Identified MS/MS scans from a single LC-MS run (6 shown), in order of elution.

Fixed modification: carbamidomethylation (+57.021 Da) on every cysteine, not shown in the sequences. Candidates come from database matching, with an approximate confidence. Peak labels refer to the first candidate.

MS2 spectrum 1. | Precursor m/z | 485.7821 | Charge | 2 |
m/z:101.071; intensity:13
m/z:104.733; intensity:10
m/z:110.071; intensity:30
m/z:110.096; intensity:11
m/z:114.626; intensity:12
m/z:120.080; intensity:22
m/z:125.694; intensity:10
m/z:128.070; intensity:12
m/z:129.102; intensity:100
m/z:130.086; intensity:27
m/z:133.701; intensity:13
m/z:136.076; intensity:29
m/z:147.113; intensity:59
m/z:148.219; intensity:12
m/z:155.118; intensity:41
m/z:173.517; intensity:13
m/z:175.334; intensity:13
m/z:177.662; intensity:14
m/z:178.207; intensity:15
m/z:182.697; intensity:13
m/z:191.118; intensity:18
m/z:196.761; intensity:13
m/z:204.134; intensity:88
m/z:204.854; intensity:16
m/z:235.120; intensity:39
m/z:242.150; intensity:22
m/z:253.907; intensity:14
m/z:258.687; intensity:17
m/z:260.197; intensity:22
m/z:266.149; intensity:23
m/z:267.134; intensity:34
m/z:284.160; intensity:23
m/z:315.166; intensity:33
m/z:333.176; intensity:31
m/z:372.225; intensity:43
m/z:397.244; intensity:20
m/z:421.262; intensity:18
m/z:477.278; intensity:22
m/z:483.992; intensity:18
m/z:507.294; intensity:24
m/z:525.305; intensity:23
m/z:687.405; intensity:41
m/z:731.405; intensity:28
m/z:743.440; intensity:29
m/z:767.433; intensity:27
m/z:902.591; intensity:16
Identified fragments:
  147.113 y1 +K
  204.134 y2 +G
  333.176 y3 +E
  687.405 y6 +IQI
  284.160 b2 +[+26.0157]-EK
  397.244 b3 +I
  525.305 b4 +Q
  767.433 b6 +IE
  129.102 y1-H2O
  130.086 y1-NH3
  315.166 y3-H2O
  266.149 b2-H2O
  267.134 b2-NH3
  507.294 b4-H2O
  128.070 a1
  242.150 internal IQ
  101.071 imm. Q
Rank 1: [+26.0157]-EKIQIEGK (confidence 0.90)
Theoretical neutral mass: 969.5495 Da | Precursor error: +0.2 ppm | Source protein: Hypothetical lipoprotein (Fjoh_4720, A5FAP7)

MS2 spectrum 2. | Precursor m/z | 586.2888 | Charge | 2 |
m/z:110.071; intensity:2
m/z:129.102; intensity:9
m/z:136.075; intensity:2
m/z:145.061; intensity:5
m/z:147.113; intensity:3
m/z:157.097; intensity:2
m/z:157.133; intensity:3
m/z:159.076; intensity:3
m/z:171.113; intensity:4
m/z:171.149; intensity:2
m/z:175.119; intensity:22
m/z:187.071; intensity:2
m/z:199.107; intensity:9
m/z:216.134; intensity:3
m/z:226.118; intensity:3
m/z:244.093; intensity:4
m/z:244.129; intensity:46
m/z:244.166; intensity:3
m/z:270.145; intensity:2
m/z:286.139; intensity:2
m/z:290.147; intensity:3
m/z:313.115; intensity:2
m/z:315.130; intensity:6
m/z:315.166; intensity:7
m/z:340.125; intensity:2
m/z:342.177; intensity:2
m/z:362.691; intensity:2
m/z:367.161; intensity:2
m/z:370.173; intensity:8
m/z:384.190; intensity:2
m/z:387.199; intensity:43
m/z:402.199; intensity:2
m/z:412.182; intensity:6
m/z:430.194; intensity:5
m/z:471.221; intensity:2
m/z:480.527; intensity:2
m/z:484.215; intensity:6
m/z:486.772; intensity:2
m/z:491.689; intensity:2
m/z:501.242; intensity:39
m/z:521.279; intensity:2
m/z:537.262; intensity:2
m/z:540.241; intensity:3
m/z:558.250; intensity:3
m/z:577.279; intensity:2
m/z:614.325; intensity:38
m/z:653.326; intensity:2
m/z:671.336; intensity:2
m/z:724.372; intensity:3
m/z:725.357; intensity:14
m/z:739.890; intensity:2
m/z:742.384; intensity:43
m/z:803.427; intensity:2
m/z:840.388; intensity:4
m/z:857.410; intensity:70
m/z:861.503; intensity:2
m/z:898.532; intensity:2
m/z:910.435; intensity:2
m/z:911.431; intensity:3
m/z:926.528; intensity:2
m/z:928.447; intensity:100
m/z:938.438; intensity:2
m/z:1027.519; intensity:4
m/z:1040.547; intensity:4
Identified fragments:
  175.119 y1 +R
  290.147 y2 +D
  387.199 y3 +P
  501.242 y4 +N
  614.325 y5 +L
  742.384 y6 +Q
  857.410 y7 +D
  928.447 y8 +A
  1027.519 y9 +V
  145.061 b2 +SG
  244.129 b3 +V
  315.166 b4 +A
  430.194 b5 +D
  558.250 b6 +Q
  671.336 b7 +L
  370.173 y3-NH3
  484.215 y4-NH3
  724.372 y6-H2O
  725.357 y6-NH3
  362.691 y6-H2O++
  840.388 y7-NH3
  910.435 y8-H2O
  226.118 b3-H2O
  412.182 b5-H2O
  540.241 b6-H2O
  653.326 b7-H2O
  216.134 a3
  402.199 a5
  577.279 p-H2O++
  129.102 internal GV-CO
  157.097 internal GV
  159.076 internal AD-CO
  171.113 internal VA
  187.071 internal AD
  244.093 internal DQ
  286.139 internal VAD
  315.130 internal ADQ
  471.221 internal DQLN
Rank 1: SGVADQLNPDR (confidence 0.99)
Theoretical neutral mass: 1170.5629 Da | Precursor error: +0.1 ppm | Source protein: Secretion system C-terminal sorting domain-containing protein (Fjoh_2150, A5FHZ4)

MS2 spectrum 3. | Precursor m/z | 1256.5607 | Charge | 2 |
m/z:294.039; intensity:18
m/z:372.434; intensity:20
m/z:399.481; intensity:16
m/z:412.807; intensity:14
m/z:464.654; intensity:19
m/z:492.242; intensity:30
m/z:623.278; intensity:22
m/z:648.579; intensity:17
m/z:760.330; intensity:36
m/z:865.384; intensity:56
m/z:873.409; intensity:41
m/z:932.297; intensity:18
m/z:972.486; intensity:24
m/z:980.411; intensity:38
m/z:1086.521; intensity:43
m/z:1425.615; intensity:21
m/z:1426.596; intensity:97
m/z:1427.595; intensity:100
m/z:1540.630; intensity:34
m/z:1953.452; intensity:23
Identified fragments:
  492.242 y6
  623.278 y7 +M
  865.384 y9 +NQ
  980.411 y10 +N[+0.9840]
  1426.596 y14
  1540.630 y15 +N
  760.330 b7
  873.409 b8 +I
  972.486 b9 +V
  1086.521 b10 +N
  1427.595 y14 isotope
Rank 1: MKEDGQAIVNPGYEN[+0.9840]NQMSGGSGK (confidence 0.85)
Theoretical neutral mass: 2511.1006 Da | Precursor error: +2.5 ppm | Source protein: YD repeat protein (Fjoh_0606, A5FMC0)

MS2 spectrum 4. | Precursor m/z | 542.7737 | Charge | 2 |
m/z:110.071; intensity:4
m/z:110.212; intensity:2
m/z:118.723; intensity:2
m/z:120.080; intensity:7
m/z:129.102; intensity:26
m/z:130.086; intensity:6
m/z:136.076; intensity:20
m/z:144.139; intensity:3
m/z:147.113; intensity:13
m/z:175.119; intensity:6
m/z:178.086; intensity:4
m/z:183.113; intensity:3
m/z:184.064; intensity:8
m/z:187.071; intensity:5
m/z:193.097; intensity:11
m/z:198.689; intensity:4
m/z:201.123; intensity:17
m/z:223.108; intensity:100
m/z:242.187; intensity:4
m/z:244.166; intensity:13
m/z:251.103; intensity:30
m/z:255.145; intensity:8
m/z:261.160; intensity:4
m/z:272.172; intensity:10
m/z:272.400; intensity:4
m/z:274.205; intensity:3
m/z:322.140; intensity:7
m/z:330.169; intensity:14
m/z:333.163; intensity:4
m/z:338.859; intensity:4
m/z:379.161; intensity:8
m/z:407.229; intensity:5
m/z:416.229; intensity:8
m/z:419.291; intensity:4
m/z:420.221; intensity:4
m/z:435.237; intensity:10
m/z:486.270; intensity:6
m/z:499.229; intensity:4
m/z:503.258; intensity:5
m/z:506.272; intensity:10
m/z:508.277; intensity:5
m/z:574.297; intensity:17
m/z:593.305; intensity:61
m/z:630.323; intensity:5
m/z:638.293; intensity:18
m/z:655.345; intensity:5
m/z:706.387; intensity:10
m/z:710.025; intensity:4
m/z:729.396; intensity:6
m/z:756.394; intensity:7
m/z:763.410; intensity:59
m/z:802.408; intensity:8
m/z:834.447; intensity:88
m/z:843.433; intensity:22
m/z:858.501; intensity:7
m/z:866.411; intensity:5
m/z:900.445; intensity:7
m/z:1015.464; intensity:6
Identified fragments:
  175.119 y1 +R
  272.172 y2 +P
  435.237 y3 +Y
  506.272 y4 +A
  593.305 y5 +S
  706.387 y6 +I
  763.410 y7 +G
  834.447 y8 +A
  251.103 b2 +SY
  322.140 b3 +A
  379.161 b4 +G
  255.145 y2-NH3
  223.108 a2
  183.113 internal IS-H2O
  201.123 internal IS
  136.076 imm. Y
Rank 1: SYAGISAYPR (confidence 0.99)
Theoretical neutral mass: 1083.5349 Da | Precursor error: -1.9 ppm | Source protein: Chitinase ChiA (chiA, A5FB63)

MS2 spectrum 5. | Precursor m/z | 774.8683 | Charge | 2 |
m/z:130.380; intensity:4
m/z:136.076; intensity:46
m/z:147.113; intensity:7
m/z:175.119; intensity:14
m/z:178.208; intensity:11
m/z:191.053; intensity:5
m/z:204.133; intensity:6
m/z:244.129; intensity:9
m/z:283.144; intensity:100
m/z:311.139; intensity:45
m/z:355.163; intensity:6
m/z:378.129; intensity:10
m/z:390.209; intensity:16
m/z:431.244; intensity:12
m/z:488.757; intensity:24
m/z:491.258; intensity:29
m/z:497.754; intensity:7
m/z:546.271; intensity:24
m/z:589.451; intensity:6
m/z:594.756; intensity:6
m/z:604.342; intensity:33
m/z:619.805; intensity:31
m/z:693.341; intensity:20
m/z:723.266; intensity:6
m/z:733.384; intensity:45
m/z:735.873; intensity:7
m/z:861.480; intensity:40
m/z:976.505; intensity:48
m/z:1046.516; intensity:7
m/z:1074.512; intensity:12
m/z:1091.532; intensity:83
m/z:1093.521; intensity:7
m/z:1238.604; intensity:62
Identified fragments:
  175.119 y1 +R
  390.209 y3 +SQ
  491.258 y4 +T
  604.342 y5 +I
  733.384 y6 +E
  861.480 y7 +K
  431.244 y7++
  976.505 y8 +D
  488.757 y8++
  1091.532 y9 +N[+0.9840]
  546.271 y9++
  1238.604 y10 +F
  619.805 y10++
  693.341 y11++ +F
  311.139 b2 +YF
  1074.512 y9-NH3
  283.144 a2
  244.129 internal DK
  378.129 internal FN[+0.9840]D
  136.076 imm. Y
Rank 1: YFFN[+0.9840]DKEITSQR (confidence 0.99)
Theoretical neutral mass: 1547.7256 Da | Precursor error: -2.3 ppm | Source protein: YD repeat protein (Fjoh_2667, A5FDH9)

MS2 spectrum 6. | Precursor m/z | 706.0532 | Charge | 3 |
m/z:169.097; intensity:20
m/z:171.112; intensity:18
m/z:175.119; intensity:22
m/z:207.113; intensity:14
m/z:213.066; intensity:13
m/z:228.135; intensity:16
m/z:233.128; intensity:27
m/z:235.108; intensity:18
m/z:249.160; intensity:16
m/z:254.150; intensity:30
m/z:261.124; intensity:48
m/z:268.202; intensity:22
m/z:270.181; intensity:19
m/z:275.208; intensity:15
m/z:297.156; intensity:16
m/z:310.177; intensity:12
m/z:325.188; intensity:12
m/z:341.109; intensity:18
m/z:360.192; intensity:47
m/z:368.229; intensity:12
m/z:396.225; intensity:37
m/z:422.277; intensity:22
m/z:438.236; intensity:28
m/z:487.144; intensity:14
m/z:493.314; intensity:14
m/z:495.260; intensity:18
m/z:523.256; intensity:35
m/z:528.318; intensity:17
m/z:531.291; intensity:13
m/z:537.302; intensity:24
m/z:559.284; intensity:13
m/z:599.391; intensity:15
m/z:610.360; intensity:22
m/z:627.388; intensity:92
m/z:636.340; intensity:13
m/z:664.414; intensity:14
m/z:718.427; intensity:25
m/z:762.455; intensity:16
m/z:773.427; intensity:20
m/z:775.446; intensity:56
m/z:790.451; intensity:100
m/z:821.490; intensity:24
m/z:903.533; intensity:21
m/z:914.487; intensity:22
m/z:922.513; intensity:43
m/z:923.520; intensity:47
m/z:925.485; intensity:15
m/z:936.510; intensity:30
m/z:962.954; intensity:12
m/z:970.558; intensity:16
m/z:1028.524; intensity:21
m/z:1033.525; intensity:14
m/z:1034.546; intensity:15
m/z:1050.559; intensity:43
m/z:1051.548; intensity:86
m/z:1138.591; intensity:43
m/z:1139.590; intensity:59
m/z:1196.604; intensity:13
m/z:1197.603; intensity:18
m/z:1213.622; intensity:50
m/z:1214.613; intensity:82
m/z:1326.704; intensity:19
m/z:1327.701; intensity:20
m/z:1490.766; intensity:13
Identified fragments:
  275.208 y2 +KK
  422.277 y3 +F
  493.314 y4 +A
  821.490 y7 +TNL
  936.510 y8 +D
  1050.559 y9 +N
  1213.622 y10 +Y
  1326.704 y11 +I
  268.202 b2 +[+26.0157]-KL
  528.318 b4 +PY
  627.388 b5 +V
  790.451 b6 +Y
  903.533 b7 +I
  1033.525 y9-NH3
  1196.604 y10-NH3
  610.360 b5-NH3
  773.427 b6-NH3
  599.391 a5
  762.455 a6
  360.192 internal PYV
  523.256 internal PYVY
  636.340 internal PYVYI
  1197.603 y10-NH3 isotope
  1327.701 y11 isotope
Rank 1: [+26.0157]-KLPYVYIYNDTNLAFKK (confidence 0.85)
Theoretical neutral mass: 2115.1405 Da | Precursor error: -1.3 ppm | Source protein: Hypothetical lipoprotein (Fjoh_1393, A5FK44)

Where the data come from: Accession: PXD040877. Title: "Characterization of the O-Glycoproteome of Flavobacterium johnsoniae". Source organism: Flavobacterium johnsoniae UW101. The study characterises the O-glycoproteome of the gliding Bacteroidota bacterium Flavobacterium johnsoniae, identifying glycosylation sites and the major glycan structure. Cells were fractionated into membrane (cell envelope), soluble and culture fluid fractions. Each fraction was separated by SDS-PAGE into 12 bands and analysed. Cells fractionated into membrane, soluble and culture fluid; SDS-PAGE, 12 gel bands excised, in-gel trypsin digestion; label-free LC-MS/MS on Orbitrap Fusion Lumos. Experimental condition: strain: UW101; extract: SDS-PAGE gel bands, trypsin digest. The protease here was trypsin. Acquired on Orbitrap Fusion Lumos.